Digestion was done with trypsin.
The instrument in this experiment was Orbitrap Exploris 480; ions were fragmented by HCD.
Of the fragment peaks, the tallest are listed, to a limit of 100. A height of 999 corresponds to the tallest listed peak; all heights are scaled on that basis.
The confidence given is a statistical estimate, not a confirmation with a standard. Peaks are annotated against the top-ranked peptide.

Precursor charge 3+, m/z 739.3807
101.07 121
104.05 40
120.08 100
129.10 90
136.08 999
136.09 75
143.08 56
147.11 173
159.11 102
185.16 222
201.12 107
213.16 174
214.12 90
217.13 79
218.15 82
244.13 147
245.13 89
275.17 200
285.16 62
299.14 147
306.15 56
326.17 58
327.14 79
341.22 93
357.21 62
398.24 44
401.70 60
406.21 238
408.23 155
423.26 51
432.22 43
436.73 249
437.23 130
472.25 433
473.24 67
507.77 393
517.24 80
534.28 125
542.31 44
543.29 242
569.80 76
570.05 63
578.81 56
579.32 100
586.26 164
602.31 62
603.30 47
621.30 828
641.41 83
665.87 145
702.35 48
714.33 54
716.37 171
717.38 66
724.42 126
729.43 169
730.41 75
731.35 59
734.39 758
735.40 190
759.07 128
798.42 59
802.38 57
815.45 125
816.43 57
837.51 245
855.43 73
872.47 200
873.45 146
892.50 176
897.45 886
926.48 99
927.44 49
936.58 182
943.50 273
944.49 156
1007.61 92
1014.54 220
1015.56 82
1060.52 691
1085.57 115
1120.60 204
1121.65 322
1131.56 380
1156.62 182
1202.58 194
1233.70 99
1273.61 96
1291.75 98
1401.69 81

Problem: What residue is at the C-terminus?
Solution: That is lysine (K).

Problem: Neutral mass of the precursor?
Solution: Evaluating 3 × (m/z − 1.00728) gives 2215.120 Da.

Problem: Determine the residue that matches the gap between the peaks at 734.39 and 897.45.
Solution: The interval measures 163.06 and matches tyrosine (Y), residue mass 163.06.

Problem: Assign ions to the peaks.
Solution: [(147.11, "y(1)"), (218.15, "y(2)"), (275.17, "y(3)"), (406.21, "y(4)"), (534.28, "y(5)"), (621.30, "y(6)"), (734.39, "y(7)"), (897.45, "y(8)"), (1060.52, "y(9)"), (1131.56, "y(10)"), (1202.58, "y(11)"), (1273.61, "y(12)"), (1401.69, "y(14)"), (213.16, "b(2)"), (341.22, "b(3)"), (398.24, "b(4)"), (716.37, "b(7)"), (815.45, "b(8)"), (872.47, "b(9)"), (943.50, "b(10)"), (1014.54, "b(11)"), (1085.57, "b(12)"), (1156.62, "b(13)"), (129.10, "y(1)-H2O"), (201.12, "y(2)-NH3"), (517.24, "y(5)-NH3"), (603.30, "y(6)-H2O"), (798.42, "b(8)-NH3"), (855.43, "b(9)-NH3"), (926.48, "b(10)-NH3"), (185.16, "a(2)"), (143.08, "int AA"), (214.12, "int NV"), (285.16, "int VQG"), (299.14, "int YY-CO"), (306.15, "int AAY"), (327.14, "int YY"), (432.22, "int VQGF"), (101.07, "imm. Q"), (104.05, "imm. M"), (120.08, "imm. F"), (136.08, "imm. Y")]

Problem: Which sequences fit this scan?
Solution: IVQGFGNVGAAAAYYLSQMGAK
ID confidence: 0.99

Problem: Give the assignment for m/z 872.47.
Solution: Assignment for m/z 872.47: b(9), i.e. the first 9 residues (IVQGFGNVG), charge 1+.